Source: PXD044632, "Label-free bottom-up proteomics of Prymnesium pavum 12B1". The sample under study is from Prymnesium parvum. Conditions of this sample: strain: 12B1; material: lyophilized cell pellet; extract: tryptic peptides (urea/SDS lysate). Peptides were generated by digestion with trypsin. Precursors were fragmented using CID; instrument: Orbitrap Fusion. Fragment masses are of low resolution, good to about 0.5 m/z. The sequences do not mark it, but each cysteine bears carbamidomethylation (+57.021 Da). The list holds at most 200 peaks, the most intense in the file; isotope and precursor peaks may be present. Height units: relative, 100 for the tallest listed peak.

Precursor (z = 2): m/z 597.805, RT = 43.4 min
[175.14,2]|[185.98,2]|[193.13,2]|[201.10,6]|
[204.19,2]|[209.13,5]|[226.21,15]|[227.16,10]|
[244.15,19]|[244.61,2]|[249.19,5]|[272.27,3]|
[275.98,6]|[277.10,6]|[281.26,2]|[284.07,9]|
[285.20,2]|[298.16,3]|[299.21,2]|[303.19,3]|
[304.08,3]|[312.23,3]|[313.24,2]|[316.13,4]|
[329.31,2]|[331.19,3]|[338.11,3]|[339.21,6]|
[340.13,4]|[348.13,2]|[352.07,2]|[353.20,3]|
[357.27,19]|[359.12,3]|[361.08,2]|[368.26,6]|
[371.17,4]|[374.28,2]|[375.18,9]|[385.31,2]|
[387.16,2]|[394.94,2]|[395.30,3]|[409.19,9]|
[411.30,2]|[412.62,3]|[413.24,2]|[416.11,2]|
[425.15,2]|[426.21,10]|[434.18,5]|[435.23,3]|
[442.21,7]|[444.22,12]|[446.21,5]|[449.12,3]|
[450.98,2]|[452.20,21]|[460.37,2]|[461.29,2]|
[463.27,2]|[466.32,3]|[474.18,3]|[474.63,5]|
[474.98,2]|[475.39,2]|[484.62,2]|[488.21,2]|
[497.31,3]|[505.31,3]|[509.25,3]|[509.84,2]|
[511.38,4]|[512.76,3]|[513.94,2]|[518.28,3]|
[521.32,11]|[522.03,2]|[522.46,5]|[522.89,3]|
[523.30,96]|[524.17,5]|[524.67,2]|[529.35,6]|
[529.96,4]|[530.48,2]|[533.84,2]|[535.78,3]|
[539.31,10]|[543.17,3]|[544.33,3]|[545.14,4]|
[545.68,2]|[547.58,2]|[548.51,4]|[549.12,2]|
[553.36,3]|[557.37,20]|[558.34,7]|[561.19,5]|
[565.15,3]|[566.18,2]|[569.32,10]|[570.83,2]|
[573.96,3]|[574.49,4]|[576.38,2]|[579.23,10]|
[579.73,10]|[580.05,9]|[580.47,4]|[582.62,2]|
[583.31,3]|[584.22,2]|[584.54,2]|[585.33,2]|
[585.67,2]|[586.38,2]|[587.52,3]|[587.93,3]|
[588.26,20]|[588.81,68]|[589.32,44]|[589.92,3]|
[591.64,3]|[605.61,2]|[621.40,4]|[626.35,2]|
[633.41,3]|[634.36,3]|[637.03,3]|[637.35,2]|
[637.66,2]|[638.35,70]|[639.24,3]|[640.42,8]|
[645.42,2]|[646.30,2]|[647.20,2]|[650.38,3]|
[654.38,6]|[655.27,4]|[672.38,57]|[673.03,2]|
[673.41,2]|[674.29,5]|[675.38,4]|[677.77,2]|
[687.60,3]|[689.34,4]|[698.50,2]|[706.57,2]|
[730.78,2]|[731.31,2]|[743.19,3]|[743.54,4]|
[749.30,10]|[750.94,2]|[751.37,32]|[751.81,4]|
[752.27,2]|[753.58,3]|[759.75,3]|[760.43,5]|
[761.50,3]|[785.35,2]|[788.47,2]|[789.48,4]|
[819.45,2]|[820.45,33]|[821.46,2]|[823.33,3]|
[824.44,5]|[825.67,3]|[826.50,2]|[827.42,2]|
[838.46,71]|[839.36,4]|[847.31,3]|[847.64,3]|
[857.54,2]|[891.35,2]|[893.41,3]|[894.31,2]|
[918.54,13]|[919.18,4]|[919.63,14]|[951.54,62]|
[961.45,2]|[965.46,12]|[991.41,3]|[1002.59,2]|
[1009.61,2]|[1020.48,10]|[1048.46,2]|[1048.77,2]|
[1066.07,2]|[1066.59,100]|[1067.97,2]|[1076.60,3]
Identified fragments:
175.14: y1
226.21: b2-H2O
244.15: b2
339.21: b3-H2O
357.27: b3
395.30: y3
426.21: b4-H2O
444.22: b4
452.20: y4
523.30: y5
524.17: y5+i
539.31: b5-H2O
557.37: b5
558.34: b5+i
588.81: parent-H2O^2
638.35: y6
639.24: y6+i
654.38: b6-H2O
672.38: b6
751.37: y7
838.46: y8
839.36: y8+i
857.54: b9
951.54: y9
1020.48: b10
1066.59: y10
First choice: KDLSIDAGGYR
Conf.: 99%
Modifications: none | Elemental formula: C51H83N15O18 | Explained intensity: 51% | Protein match: Amine oxidase (AB1Y20_022951, A0AB34JET0) | Location: 144-154 | Protein's organism: Prymnesium parvum | Precursor neutral mass: 1193.595 Da | Order not shown by the fragments: none